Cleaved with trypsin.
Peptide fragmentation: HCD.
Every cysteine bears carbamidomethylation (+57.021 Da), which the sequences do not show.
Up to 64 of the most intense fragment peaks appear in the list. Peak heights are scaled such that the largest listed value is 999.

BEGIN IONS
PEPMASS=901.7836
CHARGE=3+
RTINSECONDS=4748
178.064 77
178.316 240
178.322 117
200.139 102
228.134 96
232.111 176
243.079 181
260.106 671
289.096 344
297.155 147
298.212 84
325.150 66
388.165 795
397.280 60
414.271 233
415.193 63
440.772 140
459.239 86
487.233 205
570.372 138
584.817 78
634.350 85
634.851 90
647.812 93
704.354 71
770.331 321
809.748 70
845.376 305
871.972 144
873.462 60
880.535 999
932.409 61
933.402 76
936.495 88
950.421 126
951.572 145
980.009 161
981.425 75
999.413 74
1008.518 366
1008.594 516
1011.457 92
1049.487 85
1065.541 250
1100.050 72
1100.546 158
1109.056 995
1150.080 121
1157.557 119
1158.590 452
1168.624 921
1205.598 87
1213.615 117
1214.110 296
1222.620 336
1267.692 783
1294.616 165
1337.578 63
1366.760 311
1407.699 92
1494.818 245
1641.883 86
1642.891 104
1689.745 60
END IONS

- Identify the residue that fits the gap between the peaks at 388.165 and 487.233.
  The gap is 99.068, which matches valine (V), residue mass 99.068.

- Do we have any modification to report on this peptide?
  No modifications to list.

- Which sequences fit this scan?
  VCQVSNGSETFQVVCGAPNVRPGLK - confident, 99%

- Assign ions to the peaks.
  414.27 y4, 570.37 y5 +R, 880.54 y8 +PNV, 440.77 y8(2+), 951.57 y9 +A, 1008.59 y10 +G, 1168.62 y11 +C, 584.82 y11(2+), 1267.69 y12 +V, 634.35 y12(2+), 1366.76 y13 +V, 1494.82 y14 +Q, 1641.88 y15 +F, 871.97 y16(2+) +T, 936.50 y17(2+) +E, 980.01 y18(2+) +S, 1008.52 y19(2+) +G, 1065.54 y20(2+) +N, 1109.06 y21(2+) +S, 1158.59 y22(2+) +V, 1222.62 y23(2+) +Q, 260.11 b2 +VC, 388.17 b3 +Q, 487.23 b4 +V, 1337.58 b12, 1100.05 y21-H2O(2+), 1100.55 y21-NH3(2+), 1150.08 y22-NH3(2+), 1213.62 y23-H2O(2+), 1214.11 y23-NH3(2+), 232.11 a2, 459.24 a4, 200.14 int. QV-CO, 228.13 int. QV, 289.10 int. CQ, 634.85 y12(2+) 13C, 1642.89 y15 13C

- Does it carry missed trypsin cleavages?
  No missed cleavages.

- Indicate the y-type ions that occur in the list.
  y4, y5, y8, y9, y10, y11, y12, y13, y14, y15, y16, y17, y18, y19, y20, y21, y22 and y23.